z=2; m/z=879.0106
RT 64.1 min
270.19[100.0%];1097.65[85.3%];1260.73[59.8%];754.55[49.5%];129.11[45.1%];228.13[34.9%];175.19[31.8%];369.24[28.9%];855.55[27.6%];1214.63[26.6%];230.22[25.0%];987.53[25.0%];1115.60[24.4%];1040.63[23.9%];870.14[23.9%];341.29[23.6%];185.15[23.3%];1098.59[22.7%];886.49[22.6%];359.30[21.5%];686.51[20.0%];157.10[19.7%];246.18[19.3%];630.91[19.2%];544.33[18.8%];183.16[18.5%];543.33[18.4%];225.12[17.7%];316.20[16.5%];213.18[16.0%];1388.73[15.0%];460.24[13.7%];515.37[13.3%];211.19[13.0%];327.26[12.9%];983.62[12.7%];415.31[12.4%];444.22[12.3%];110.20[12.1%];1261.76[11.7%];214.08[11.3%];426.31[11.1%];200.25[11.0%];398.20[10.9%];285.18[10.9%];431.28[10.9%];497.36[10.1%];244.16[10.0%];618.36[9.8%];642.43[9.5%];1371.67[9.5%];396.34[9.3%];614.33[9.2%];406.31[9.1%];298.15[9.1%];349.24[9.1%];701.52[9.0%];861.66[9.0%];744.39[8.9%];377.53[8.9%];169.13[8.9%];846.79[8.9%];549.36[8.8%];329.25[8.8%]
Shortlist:
1. GVIVQYGGQTPLK(cam)LAR (prob. 0.90)
Modified residues: carbamidomethylation on K13
Monoisotopic mass: 1755.9996 Da
Precursor mass error: +4.0 ppm
Matched intensity: 58%
Bonds covered: 13 of 15
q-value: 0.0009
Fragment assignments:
m/z 129.11: a2+
m/z 157.10: b2+
m/z 175.19: y1+
m/z 228.13: y2-H2O+
m/z 246.18: y2+
m/z 270.19: b3+
m/z 341.29: a4+ or y3-H2O+
m/z 359.30: y3+
m/z 369.24: b4+
m/z 497.36: b5+
m/z 544.33: y4+
m/z 549.36: y10++
m/z 630.91: y11++
m/z 642.43: b6-H2O+
m/z 744.39: y13++
m/z 754.55: y6+
m/z 855.55: y7+
m/z 870.14: parent-H2O++
m/z 983.62: y8+
m/z 1040.63: y9+
m/z 1097.65: y10+
m/z 1098.59: y10+ isotope
m/z 1260.73: y11+
m/z 1261.76: y11+ isotope
m/z 1388.73: y12+

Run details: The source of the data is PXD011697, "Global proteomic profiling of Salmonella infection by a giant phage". Taxonomy: Salmonella phage SPN3US. Conditions of this sample: material: cells; medium: M9CA medium with glucose. Digest: trypsin. Instrument of acquisition: Orbitrap Fusion Lumos. Fragments were measured at unit resolution, so match them within 0.5 m/z.